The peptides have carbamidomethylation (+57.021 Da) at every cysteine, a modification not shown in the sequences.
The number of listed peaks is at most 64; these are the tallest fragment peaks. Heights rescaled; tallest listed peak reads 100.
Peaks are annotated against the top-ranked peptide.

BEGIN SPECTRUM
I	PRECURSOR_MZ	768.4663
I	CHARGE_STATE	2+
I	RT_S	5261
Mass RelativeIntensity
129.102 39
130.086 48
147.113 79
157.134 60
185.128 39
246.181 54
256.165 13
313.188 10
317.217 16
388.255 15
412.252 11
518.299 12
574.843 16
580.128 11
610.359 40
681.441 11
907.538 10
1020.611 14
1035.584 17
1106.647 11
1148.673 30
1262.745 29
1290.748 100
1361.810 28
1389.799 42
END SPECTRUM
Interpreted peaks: y1-H2O 129.10, y1-NH3 130.09, y1 147.11, a2 157.13, b2 185.13, y2 246.18, b3 256.17, b4 313.19, y3 317.22, y4 388.26, b5 412.25, b11 2+ 574.84, b12 2+ 610.36, b7 681.44, b9 907.54, b10 1020.61, b11 1148.67, y12-H2O 1262.75, b13 1290.75
Matches: {"ALAGVLRPELQAAVK": 0.99}
Modifications: none | Chemical formula: C69H122N20O19 | Mass error: -1.0 ppm | Intensity explained: 84% | Backbone bonds with an ion: 11 of 14 | Protein match: Aminopeptidase N (CHLRE_17g736650v5, A0A2K3CRF7) | Protein's organism: Chlamydomonas reinhardtii | Residues whose order the peaks leave open: A1-L2, L6-R7, P8-E9

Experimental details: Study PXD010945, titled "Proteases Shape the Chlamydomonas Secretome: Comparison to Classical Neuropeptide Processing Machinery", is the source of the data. The material is from Chlamydomonas reinhardtii. Sample conditions: material: soluble secretome of mating gametes; extract: SDS-PAGE gel slice, tryptic digest. Protein digestion was performed with trypsin. The instrument in this experiment was Orbitrap Fusion.